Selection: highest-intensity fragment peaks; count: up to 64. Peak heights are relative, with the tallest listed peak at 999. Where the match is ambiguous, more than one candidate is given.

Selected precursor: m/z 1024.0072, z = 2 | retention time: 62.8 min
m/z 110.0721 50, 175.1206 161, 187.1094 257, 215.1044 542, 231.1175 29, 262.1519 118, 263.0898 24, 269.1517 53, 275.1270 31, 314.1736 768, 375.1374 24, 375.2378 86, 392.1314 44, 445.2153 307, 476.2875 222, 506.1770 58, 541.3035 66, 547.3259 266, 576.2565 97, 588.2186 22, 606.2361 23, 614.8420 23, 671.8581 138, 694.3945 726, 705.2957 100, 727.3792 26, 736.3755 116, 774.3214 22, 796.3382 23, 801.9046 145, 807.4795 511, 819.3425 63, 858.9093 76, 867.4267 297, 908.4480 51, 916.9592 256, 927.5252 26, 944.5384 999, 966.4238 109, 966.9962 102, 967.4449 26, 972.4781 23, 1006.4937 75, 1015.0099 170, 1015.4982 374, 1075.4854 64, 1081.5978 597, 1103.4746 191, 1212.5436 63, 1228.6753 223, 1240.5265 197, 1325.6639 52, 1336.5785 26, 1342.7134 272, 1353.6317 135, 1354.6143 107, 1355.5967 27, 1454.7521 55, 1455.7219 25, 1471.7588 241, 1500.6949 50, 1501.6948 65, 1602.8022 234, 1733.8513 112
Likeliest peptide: DVVMMENFHHIFATLSR
Est. probability: 99%
Competing matches: n/a
Modified residues: none | Calculated mass: 2045.9815 Da | Share of listed intensity explained: 94% | From protein: Exocyst complex component 1 (EXOC1, Q9NV70) | Residues: 726-742 | Organism: Homo sapiens | Order taken from the database: D1-V2
Fragment ions:
m/z 110.0721 50 imm H, 175.1206 161 y(1), 187.1094 257 a(2), 215.1044 542 b(2), 231.1175 29 int(VM), 262.1519 118 y(2), 263.0898 24 int(MM), 269.1517 53 none, 275.1270 31 int(HH), 314.1736 768 b(3), 375.1374 24 int(MEN), 375.2378 86 y(3), 392.1314 44 int(MME), 445.2153 307 b(4), 476.2875 222 y(4), 506.1770 58 int(MMEN), 541.3035 66 y(9)^2+, 547.3259 266 y(5), 576.2565 97 b(5), 588.2186 22 none, 606.2361 23 none, 614.8420 23 y(10)^2+, 671.8581 138 y(11)^2+, 694.3945 726 y(6), 705.2957 100 b(6), 727.3792 26 y(12)-H2O^2+, 736.3755 116 y(12)^2+, 774.3214 22 none, 796.3382 23 none, 801.9046 145 y(13)^2+, 807.4795 511 y(7), 819.3425 63 b(7), 858.9093 76 y(14)-NH3^2+, 867.4267 297 y(14)^2+, 908.4480 51 y(15)-NH3^2+, 916.9592 256 y(15)^2+, 927.5252 26 none, 944.5384 999 y(8), 966.4238 109 b(8), 966.9962 102 none, 967.4449 26 none, 972.4781 23 none, 1006.4937 75 none, 1015.0099 170 precursor-H2O^2+, 1015.4982 374 precursor-NH3^2+, 1075.4854 64 a(9), 1081.5978 597 y(9), 1103.4746 191 b(9), 1212.5436 63 a(10), 1228.6753 223 y(10), 1240.5265 197 b(10), 1325.6639 52 none, 1336.5785 26 b(11)-NH3, 1342.7134 272 y(11), 1353.6317 135 b(11), 1354.6143 107 none, 1355.5967 27 none, 1454.7521 55 none, 1455.7219 25 none, 1471.7588 241 y(12), 1500.6949 50 b(12), 1501.6948 65 b(12) 13C, 1602.8022 234 y(13), 1733.8513 112 y(14)

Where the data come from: organism=Homo sapiens. The protein sample was treated with trypsin for digestion. Fragmentation method: HCD.